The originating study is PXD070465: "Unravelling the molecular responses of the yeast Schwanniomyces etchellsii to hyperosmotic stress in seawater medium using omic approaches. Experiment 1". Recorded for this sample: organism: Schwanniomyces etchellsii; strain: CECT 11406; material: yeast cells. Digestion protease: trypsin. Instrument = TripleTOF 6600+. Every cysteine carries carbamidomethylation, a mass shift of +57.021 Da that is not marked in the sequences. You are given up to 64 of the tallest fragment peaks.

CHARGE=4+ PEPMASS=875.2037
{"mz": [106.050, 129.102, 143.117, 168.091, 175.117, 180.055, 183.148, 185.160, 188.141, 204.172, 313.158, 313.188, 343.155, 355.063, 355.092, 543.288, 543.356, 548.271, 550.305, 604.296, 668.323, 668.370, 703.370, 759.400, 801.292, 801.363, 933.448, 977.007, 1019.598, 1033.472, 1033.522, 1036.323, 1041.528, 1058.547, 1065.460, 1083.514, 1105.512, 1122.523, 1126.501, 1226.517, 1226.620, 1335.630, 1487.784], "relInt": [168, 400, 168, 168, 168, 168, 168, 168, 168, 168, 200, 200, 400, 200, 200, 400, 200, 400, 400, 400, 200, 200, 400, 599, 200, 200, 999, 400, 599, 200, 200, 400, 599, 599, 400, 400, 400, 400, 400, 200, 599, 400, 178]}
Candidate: KKATVDEFPLCIHLVSNELEQLSSEALEAAR
ID confidence: 60%
Competing matches: something else (confidence 40%)
Peak identities:
ion	m/z
b(2)^2	129.102
y(1)	175.117
b(6)-18^2	313.188
y(7)	759.400
y(9)	933.448
b(17)^2	977.007
b(18)^2	1041.528
b(21)^2	1226.620